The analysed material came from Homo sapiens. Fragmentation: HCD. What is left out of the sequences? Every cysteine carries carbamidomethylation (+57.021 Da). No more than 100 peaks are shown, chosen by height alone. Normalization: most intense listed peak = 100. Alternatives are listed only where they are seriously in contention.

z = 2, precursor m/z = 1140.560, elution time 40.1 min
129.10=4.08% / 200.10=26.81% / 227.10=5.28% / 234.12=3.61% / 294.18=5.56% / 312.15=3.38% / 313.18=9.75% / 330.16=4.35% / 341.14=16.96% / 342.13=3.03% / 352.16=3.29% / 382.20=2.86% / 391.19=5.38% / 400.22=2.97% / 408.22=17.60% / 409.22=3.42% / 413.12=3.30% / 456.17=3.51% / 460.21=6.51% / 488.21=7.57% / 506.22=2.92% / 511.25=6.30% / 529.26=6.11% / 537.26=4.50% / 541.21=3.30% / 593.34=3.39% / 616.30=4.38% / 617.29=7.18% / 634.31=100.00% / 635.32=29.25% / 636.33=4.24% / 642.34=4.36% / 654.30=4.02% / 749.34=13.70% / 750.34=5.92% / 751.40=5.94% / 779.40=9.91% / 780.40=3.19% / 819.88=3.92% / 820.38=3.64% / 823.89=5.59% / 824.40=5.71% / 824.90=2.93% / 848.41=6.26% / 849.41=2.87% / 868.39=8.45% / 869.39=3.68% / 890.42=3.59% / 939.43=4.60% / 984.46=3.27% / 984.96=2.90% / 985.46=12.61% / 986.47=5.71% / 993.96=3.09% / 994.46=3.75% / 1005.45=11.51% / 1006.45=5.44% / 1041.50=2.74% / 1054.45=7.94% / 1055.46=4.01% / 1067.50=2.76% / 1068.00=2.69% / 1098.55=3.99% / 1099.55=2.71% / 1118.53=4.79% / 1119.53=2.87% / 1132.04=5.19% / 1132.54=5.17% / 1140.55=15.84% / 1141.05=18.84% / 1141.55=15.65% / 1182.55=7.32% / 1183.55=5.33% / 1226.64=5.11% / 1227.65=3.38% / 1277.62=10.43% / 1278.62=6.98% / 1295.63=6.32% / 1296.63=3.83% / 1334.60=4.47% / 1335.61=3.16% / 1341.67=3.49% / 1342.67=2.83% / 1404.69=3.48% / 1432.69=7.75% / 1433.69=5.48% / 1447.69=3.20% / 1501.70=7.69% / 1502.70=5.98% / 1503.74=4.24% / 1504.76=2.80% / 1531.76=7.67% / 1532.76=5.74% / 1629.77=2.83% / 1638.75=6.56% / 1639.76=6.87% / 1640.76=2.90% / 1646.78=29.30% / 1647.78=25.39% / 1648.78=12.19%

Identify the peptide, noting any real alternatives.
#1 AQLSELHCDKLHVDPENFK (prob. 99%)

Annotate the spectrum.
y2	294.18
y3	408.22
y4	537.26
y5	634.31
y6	749.34
y7	848.41
y8	985.46
y9	1098.55
y10	1226.64
y11	1341.67
y12	1501.70
y13	1638.75
y13^2	819.88
y16^2	984.46
b2	200.10
b3	313.18
b4	400.22
b5	529.26
b6	642.34
b7	779.40
b8	939.43
b9	1054.45
b10	1182.55
b11	1295.63
b12	1432.69
b13	1531.76
b14	1646.78
b14^2	823.89
b17^2	993.96
b18^2	1067.50
y1-H2O	129.10
y3-NH3	391.19
y5-H2O	616.30
y5-NH3	617.29
b4-H2O	382.20
b5-H2O	511.25
b11-H2O	1277.62
a7	751.40
a12	1404.69
parent-NH3^2	1132.04
parent^2	1140.55
int(PE)	227.10
int(VDP)	312.15
int(LSE)	330.16
int(PEN)	341.14
int(DPE)	342.13
int(HVD)	352.16
int(HCD)	413.12
int(DPEN)	456.17
int(PENF)	488.21
int(HCDK)	541.21
y3 iso1	409.22
y5 iso1	635.32
y5 iso2	636.33
y6 iso1	750.34
b7 iso1	780.40
y13^2 iso1	820.38
b14^2 iso1	824.40
b14^2 iso2	824.90
y7 iso1	849.41
y16^2 iso1	984.96
y8 iso1	986.47
b17^2 iso1	994.46
b9 iso1	1055.46
b18^2 iso1	1068.00
y9 iso1	1099.55
parent-NH3^2 iso1	1132.54
parent^2 iso1	1141.05
parent^2 iso2	1141.55
b10 iso1	1183.55
y10 iso1	1227.65
b11-H2O iso1	1278.62
b11 iso1	1296.63
y11 iso1	1342.67
b12 iso1	1433.69
y12 iso1	1502.70
b13 iso1	1532.76
y13 iso1	1639.76
y13 iso2	1640.76
b14 iso1	1647.78
b14 iso2	1648.78

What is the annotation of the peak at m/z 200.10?
The peak at m/z 200.10 is assigned to b2, which represents the first 2 residues (AQ), charge 1+.

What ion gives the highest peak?
mz=634.31; ion=y5; description=the last 5 residues (PENFK), charge 1+